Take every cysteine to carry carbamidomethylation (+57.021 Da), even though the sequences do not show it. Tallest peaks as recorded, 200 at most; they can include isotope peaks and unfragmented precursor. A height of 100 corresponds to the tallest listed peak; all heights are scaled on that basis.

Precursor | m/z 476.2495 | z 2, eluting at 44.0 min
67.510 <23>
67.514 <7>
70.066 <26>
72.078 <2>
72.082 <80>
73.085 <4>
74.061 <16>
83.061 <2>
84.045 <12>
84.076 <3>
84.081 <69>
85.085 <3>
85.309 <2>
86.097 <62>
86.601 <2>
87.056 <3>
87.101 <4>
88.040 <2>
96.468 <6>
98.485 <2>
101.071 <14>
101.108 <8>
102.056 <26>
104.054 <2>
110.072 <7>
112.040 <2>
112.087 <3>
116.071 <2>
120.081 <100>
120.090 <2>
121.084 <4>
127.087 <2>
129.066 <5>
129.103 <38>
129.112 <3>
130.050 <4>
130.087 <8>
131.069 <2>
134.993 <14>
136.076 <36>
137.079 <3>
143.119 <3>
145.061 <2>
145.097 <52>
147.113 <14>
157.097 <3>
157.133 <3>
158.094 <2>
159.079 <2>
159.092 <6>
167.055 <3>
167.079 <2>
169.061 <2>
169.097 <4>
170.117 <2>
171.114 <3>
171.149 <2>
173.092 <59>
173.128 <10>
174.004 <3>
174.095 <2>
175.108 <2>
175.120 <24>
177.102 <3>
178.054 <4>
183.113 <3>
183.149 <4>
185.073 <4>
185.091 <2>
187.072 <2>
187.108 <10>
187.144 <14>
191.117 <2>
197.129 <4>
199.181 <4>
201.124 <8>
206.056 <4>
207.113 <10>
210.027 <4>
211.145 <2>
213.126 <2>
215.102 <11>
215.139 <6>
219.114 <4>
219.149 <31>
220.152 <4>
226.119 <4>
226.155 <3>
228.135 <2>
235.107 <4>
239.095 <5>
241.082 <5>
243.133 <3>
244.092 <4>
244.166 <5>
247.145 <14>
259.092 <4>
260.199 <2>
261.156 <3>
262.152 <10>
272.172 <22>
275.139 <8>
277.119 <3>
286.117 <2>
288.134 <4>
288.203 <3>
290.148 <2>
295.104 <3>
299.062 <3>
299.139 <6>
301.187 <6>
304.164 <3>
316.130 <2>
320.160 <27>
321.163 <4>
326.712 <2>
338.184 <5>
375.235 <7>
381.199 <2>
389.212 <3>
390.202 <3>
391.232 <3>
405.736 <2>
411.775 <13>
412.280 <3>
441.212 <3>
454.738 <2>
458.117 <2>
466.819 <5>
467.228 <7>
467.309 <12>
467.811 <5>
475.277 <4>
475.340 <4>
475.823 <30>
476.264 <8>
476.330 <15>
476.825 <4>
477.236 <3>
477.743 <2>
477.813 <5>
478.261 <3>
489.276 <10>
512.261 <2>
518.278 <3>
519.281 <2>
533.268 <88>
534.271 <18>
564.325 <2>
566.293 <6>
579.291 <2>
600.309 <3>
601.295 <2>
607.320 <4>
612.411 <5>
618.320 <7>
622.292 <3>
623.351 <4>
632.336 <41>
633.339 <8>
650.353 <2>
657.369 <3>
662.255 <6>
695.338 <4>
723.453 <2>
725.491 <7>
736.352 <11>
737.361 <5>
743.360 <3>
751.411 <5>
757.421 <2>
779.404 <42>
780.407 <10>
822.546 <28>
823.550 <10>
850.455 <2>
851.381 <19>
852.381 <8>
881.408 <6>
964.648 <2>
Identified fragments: imm(V) (72.082); imm(V) 13C (73.085); a1 (74.061); imm(D) (88.040); imm(R-NH3) (112.087); imm(F) (120.081); imm(F) 13C (121.084); a2 (145.097); y1-NH3 (158.094); b2 (173.092); b2 13C (174.095); y1 (175.120); y2 (290.148); internal FVG (304.164); b3 (320.160); b3 13C (321.163); y7-H2O++ (381.199); y3 (389.212); y7++ (390.202); y5 (533.268); y5 13C (534.271); y6 (632.336); y6 13C (633.339); y7 (779.404); y7 13C (780.407)
Call: TAFVGSVDR, probability 0.95
Calculated monoisotopic mass: 950.4821 Da | Backbone bonds with an ion: 6 of 8 | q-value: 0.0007 | Protein: Ion channel (WBGene00107509, A0A2A6C2A1) | Protein positions: 620-628 | Organism: Pristionchus pacificus | Order not shown by the fragments: T1-A2, G5-S6

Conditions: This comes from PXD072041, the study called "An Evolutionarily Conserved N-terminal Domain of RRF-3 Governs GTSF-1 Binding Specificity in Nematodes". Organisms in this study: Caenorhabditis briggsae and Pristionchus pacificus. Recorded for this sample: material: whole animals (gravid adults); genotype: wild type; treatment: IgG control (rabbit IgG); time: adult; extract: immunoprecipitation. Proteins were subjected to digestion with trypsin. Spectra were recorded on Q Exactive Plus using HCD fragmentation.